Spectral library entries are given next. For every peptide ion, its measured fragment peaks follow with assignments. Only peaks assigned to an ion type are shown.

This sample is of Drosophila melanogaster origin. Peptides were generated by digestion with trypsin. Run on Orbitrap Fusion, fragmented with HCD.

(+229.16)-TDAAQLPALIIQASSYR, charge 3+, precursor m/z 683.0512
136.0757:8 Y immonium, 141.1022:9 PA-CO internal, 158.0923:2 y1-NH3+, 169.0971:24 PA internal, 175.1188:8 y1+, 183.1491:2 LP-CO internal, 199.1803:6 LI-CO internal, 200.1028:3 AQ internal, 211.1438:2 LP internal, 227.1750:3 LI internal,
230.1699:16 tag ion, 242.1496:4 QL internal, 282.1808:22 LPA internal, 313.1862:2 AQL internal, 321.1549:3 y2-NH3+, 331.2174:3 b1+, 338.1818:3 y2+, 347.1692:2 y6-H2O++, 395.2646:8 LPAL internal, 408.1873:2 y3-NH3+,
425.2137:5 y3+, 446.2442:14 b2+, 489.2876:2 a3+, 495.2193:2 y4-NH3+, 512.2457:11 y4+, 517.2811:31 b3+, 560.3236:5 a4+, 566.2557:2 y5-NH3+, 583.2828:19 y5+, 588.3183:41 b4+,
688.3820:15 a5+, 693.3300:4 y6-H2O+, 694.3117:5 y6-NH3+, 711.3414:25 y6+, 716.3768:100 b5+, 801.4660:8 a6+, 824.4255:39 y7+, 829.4610:50 b6+, 937.5092:22 y8+, 997.5504:14 b8+,
1050.5933:10 y9+, 1051.5958:11 y9+ isotope, 1110.6335:5 b9+, 1121.6301:8 y10+, 1122.6323:8 y10+ isotope, 1201.6635:2 y11-NH3+, 1218.6824:25 y11+, 1219.6851:33 y11+ isotope
Certainty: confident, 99%

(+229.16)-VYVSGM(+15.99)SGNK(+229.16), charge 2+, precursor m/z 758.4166
230.1699:56 tag ion, 301.2433:26 a1+, 329.2382:30 b1+, 376.2752:10 y1+, 464.3064:13 a2+, 473.2920:1 y2-NH3+, 490.3183:3 y2+, 492.3013:28 b2+, 547.3395:14 y3+, 563.3749:7 a3+,
591.3696:17 b3+, 634.3716:12 y4+, 650.4066:3 a4+, 678.4023:8 b4+, 717.4097:8 b5-H2O+, 726.4159:100 p-CH4SO++, 735.4233:5 b5+, 774.4301:11 y6-CH4SO+, 818.4604:4 b6-CH4SO+, 838.4285:1 y6+,
861.4622:24 y7-CH4SO+, 905.4935:2 b7-CH4SO+, 925.4603:3 y7+, 960.5306:11 y8-CH4SO+, 962.5130:1 b8-CH4SO+, 1024.5292:1 y8+, 1076.5565:3 b9-CH4SO+, 1123.5934:20 y9-CH4SO+, 1187.5906:2 y9+
Certainty: confident, 99%